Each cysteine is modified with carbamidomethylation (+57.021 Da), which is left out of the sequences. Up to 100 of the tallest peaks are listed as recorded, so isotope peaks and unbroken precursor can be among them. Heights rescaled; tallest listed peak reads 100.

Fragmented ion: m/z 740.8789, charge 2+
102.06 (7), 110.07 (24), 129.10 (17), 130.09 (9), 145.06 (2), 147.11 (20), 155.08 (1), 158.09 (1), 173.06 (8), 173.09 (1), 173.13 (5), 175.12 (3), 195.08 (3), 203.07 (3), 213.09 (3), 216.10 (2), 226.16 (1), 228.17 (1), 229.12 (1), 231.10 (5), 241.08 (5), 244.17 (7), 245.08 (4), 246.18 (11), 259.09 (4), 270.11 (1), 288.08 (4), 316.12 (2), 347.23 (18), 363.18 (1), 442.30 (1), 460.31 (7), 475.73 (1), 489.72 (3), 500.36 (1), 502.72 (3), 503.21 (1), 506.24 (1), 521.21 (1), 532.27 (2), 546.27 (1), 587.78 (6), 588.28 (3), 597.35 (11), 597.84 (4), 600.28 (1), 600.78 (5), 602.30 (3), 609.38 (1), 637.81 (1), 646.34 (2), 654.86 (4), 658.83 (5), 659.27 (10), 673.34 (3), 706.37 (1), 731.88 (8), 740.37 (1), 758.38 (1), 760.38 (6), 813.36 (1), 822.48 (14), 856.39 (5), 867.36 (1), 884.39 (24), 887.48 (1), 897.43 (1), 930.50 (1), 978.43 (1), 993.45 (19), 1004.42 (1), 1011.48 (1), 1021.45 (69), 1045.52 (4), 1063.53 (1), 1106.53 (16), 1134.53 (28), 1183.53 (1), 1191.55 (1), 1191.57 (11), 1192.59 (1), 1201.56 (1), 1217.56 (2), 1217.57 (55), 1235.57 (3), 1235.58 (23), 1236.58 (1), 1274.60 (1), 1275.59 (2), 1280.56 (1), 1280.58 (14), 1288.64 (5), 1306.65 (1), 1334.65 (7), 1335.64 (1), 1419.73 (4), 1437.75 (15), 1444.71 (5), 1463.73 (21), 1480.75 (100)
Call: (+43.01)-EDSQRPGAHLTVK
Estimated confidence: 90%
Elemental formula: C61H101N21O22
Error: +0.2 ppm
Share of listed intensity explained: 73%
Backbone bonds with an ion: 9 of 12
Measured neutral mass: 1479.743 Da
Peak identities: 1480.75 p | 1021.45 b9 | 1217.57 b11-H2O | 1134.53 b10 | 110.07 H immonium | 884.39 b8 | 1235.58 b11 | 147.11 y1 | 993.45 a9 | 347.23 y3 | 129.10 y1-H2O | 1106.53 a10 | 822.48 y8 | 246.18 y2 | 597.35 y11++ | 659.27 b5 | 130.09 y1-NH3 | 731.88 p-H2O++ | 173.06 b1 | 102.06 E immonium | 1334.65 b12 | 460.31 y4 | 658.83 b12-H2O++ | 288.08 b2 | 654.86 y12++ | 203.07 int(DS) | 502.72 b9-NH3++ | 216.10 int(SQ) | 646.34 y12-NH3++ | 145.06 a1 | 442.30 y4-H2O | 363.18 int(PGAH) | 155.08 int(PG) | 1236.58 b11 isotope | 1335.64 b12 isotope | 228.17 y2-H2O | 1004.42 b9-NH3 | 1306.65 a12 | 813.36 b7 | 867.36 b8-NH3

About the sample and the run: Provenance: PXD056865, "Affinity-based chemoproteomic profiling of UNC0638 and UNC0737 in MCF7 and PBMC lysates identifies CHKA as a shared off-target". In terms of species, the sample is from Homo sapiens. Affinity-based chemoproteomics was used to find protein targets of the G9a/GLP inhibitor UNC0638 and its inactive control UNC0737. A biotinylated UNC0638 analogue on streptavidin beads enriched binders from MCF7 or PBMC lysates pre-incubated with DMSO, UNC0638 or UNC0737 as competitors. Recorded for this sample: strain: MCF7; material: whole cell lysate; extract: affinity pull-down on immobilised UNC0965 (biotinylated UNC0638). Digestion enzyme: trypsin. Mass spectrometer: Q Exactive. Note that fragments of known charge are reported as if singly charged.